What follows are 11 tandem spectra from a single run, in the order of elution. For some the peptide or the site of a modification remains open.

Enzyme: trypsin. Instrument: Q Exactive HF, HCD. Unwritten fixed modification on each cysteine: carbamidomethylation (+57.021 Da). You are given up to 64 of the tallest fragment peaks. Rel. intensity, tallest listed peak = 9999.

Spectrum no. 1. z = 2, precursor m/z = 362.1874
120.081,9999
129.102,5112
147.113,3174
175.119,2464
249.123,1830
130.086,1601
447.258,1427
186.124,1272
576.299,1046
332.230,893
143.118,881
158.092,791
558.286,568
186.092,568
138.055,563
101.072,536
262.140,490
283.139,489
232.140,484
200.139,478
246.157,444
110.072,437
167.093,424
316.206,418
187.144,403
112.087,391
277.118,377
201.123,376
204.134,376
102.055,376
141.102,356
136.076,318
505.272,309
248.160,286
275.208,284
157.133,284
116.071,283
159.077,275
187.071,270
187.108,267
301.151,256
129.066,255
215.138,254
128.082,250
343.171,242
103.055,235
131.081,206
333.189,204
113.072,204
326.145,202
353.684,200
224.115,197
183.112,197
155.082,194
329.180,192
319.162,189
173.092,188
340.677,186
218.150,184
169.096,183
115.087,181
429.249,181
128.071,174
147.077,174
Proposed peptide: unknown

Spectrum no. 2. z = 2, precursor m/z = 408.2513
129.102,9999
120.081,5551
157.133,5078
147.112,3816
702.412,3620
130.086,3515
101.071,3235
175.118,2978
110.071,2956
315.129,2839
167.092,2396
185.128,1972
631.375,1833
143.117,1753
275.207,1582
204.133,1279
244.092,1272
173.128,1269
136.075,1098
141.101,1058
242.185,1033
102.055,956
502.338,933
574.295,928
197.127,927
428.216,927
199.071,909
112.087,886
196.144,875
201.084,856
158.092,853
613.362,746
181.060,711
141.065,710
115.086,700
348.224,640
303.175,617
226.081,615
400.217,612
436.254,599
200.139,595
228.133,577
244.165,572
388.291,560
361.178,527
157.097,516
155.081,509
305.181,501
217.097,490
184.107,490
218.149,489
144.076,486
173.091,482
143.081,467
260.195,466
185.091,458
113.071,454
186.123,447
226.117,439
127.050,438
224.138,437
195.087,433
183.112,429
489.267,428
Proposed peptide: LAENLKK, good, 95%
Cleavages seen: 6 of 6
Marked peaks: 147.11 y(1), 275.21 y(2), 388.29 y(3), 502.34 y(4), 631.38 y(5), 702.41 y(6), 185.13 b(2), 428.22 b(4), 129.10 y(1)-H2O, 130.09 y(1)-NH3, 613.36 y(5)-H2O, 157.13 a(2), 400.22 a(4), 315.13 internal AEN, 102.06 Imm-E

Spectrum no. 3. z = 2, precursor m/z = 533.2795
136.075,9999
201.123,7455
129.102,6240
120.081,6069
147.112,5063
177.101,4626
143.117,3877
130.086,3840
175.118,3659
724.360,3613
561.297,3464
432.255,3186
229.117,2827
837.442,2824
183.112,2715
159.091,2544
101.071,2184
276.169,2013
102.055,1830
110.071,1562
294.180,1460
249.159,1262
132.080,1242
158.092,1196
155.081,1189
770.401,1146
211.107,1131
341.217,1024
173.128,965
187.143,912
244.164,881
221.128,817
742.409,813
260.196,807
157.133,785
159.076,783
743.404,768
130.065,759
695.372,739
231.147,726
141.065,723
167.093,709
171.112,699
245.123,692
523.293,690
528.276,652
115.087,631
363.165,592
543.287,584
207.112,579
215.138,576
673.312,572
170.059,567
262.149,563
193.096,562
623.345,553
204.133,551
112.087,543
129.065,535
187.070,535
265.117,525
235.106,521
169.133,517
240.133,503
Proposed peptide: EVLYEGLSR, good, 95%
Cleavages seen: 6 of 8
Marked peaks: 175.12 y(1), 262.15 y(2), 432.26 y(4), 561.30 y(5), 724.36 y(6), 837.44 y(7), 229.12 b(2), 158.09 y(1)-NH3, 245.12 y(2)-NH3, 543.29 y(5)-H2O, 211.11 b(2)-H2O, 673.31 b(6)-H2O, 102.06 a(1), 201.12 a(2), 112.09 Imm-R-NH3, 136.08 Imm-Y

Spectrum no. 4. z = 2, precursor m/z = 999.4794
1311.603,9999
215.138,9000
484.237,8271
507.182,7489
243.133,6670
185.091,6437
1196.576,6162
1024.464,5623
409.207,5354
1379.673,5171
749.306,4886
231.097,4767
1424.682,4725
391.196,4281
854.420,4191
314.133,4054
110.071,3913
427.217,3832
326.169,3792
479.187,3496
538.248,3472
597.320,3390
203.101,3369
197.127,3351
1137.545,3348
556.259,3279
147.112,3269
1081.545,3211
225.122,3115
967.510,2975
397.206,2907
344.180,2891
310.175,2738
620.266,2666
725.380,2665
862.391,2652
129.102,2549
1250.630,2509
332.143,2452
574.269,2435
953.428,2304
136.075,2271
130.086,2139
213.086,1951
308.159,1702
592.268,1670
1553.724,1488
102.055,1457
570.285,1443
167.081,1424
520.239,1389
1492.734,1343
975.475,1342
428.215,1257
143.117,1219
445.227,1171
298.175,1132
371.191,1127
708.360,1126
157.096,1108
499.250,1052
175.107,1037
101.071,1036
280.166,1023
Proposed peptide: unidentified

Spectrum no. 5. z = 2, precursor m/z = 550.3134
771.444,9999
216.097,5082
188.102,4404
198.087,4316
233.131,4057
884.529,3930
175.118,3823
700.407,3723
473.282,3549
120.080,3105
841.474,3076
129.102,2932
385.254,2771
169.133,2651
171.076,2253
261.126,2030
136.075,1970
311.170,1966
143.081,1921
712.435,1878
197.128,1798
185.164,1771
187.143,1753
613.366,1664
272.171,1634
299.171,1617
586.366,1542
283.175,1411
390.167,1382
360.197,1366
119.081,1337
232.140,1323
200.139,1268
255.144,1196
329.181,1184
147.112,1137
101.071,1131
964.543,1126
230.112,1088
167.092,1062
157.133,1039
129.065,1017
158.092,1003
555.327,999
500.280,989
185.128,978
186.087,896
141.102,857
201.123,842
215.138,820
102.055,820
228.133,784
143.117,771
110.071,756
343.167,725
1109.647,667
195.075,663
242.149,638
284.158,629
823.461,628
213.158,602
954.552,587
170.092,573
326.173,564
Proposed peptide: NTIANILQGR, firm, 99%
Cleavages seen: 8 of 9
Marked peaks: 175.12 y(1), 232.14 y(2), 360.20 y(3), 473.28 y(4), 586.37 y(5), 700.41 y(6), 771.44 y(7), 884.53 y(8), 216.10 b(2), 329.18 b(3), 158.09 y(1)-NH3, 343.17 y(3)-NH3, 198.09 b(2)-H2O, 311.17 b(3)-H2O, 188.10 a(2), 157.13 internal IA-CO, 185.13 internal IA, 186.09 internal AN, 187.14 internal TI-CO, 197.13 internal TI-H2O, 200.14 internal NI-CO, 215.14 internal TI, 228.13 internal NI, 242.15 internal LQ, 299.17 internal IAN, 101.07 Imm-Q

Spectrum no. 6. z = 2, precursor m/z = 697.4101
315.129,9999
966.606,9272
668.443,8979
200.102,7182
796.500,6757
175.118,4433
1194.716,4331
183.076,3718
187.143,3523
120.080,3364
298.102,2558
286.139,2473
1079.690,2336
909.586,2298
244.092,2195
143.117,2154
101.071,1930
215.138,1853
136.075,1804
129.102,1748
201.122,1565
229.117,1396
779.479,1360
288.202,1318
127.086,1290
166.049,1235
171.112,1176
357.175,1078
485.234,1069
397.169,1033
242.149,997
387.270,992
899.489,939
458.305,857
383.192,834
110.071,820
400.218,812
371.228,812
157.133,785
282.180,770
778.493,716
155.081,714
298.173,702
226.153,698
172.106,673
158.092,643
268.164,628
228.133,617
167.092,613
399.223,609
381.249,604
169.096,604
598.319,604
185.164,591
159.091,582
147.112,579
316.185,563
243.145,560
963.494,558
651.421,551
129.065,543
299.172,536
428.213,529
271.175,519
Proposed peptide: not identified

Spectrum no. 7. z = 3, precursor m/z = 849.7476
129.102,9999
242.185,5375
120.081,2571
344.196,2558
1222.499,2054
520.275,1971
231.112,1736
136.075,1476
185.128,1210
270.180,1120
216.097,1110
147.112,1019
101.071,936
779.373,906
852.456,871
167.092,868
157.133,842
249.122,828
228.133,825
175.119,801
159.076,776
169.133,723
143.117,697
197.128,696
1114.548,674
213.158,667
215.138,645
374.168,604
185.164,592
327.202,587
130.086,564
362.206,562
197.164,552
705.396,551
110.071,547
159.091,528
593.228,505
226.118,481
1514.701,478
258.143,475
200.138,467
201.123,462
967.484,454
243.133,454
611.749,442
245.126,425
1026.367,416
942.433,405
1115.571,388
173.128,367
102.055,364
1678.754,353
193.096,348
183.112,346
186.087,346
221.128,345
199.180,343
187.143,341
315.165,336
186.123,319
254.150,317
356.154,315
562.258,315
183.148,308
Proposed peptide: unknown

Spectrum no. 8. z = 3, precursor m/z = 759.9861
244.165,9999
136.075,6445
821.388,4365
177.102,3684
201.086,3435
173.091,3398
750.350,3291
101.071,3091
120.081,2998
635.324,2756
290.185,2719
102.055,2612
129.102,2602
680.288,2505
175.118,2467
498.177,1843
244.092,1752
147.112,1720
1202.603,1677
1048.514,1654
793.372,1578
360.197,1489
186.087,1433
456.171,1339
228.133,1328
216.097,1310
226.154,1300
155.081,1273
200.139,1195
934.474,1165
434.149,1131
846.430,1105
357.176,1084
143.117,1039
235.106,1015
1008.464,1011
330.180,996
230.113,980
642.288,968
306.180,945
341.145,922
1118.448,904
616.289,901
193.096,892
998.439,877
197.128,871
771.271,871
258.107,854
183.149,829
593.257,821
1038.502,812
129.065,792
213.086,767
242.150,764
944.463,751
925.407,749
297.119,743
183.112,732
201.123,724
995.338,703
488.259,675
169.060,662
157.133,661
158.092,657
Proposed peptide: no peptide assigned

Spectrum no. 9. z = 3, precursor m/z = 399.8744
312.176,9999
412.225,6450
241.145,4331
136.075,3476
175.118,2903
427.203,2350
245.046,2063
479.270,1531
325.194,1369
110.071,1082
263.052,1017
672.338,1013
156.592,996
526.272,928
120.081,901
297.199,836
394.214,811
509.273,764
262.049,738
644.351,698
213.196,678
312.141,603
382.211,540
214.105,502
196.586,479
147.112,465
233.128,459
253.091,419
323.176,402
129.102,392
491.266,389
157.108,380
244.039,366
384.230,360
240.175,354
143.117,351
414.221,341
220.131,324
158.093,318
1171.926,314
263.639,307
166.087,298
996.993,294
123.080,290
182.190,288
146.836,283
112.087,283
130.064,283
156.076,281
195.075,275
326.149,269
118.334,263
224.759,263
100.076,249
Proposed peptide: unknown

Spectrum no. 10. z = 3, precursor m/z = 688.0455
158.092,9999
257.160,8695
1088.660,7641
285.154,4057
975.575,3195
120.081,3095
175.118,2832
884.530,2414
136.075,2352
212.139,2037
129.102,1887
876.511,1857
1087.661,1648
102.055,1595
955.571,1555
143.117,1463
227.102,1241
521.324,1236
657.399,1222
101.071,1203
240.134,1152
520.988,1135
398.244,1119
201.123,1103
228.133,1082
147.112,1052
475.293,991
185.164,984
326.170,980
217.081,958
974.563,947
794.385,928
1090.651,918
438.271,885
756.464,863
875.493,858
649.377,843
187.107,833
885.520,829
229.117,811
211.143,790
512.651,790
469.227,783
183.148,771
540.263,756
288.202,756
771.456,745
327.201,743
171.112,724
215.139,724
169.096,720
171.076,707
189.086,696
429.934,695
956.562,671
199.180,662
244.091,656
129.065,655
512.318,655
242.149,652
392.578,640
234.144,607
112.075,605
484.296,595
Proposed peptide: VDPEVPIEEVAGAVQQLIR, good, 90%
Cleavages seen: 7 of 18
Marked peaks: 175.12 y(1), 288.20 y(2), 657.40 y(5), 756.46 y(6), 884.53 y(8), 955.57 y(9), 540.26 b(5), 158.09 y(1)-NH3, 512.32 y(4)-NH3, 187.11 a(2), 228.13 internal VAG, 326.17 internal PEV, 469.23 internal PIEE, 101.07 Imm-Q, 102.06 Imm-E

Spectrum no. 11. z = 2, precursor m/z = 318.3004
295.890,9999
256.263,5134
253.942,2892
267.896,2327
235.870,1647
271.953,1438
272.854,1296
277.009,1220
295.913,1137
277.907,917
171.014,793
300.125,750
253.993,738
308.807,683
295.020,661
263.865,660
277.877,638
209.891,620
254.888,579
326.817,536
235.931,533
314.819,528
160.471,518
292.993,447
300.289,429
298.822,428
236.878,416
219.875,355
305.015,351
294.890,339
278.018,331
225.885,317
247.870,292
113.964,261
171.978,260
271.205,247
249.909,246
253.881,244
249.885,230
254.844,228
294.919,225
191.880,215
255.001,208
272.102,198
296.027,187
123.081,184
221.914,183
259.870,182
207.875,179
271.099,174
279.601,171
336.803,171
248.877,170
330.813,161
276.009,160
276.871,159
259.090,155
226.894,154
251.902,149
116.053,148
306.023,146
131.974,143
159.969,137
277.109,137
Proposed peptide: no peptide assigned